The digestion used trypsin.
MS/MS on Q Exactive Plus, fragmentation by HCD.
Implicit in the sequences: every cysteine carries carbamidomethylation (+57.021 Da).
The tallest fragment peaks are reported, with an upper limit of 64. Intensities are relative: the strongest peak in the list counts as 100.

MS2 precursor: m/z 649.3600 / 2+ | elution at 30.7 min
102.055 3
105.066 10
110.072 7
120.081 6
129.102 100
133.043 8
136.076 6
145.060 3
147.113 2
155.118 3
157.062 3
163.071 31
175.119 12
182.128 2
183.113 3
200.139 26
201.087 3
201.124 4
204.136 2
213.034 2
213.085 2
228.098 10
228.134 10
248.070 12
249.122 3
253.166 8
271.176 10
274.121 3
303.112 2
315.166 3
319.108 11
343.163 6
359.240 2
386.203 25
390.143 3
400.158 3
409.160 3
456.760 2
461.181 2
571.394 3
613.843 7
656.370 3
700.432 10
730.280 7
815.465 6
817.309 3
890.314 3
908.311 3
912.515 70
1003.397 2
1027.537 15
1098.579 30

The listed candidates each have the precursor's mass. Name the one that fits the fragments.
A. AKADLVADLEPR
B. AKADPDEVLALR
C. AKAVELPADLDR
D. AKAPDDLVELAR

Which one? B, AKADPDEVLALR.

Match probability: 0.99
Peaks accounted for: {"102.055": "immonium E", "175.119": "y(1)", "182.128": "b(2)-H2O", "183.113": "b(2)-NH3", "200.139": "b(2)", "213.085": "internal DP", "253.166": "b(3)-H2O", "271.176": "b(3)", "315.166": "internal KAD", "359.240": "y(3)", "386.203": "b(4)", "456.760": "y(8)²⁺", "571.394": "y(5)", "613.843": "y(11)²⁺", "700.432": "y(6)", "815.465": "y(7)", "912.515": "y(8)", "1027.537": "y(9)", "1098.579": "y(10)"}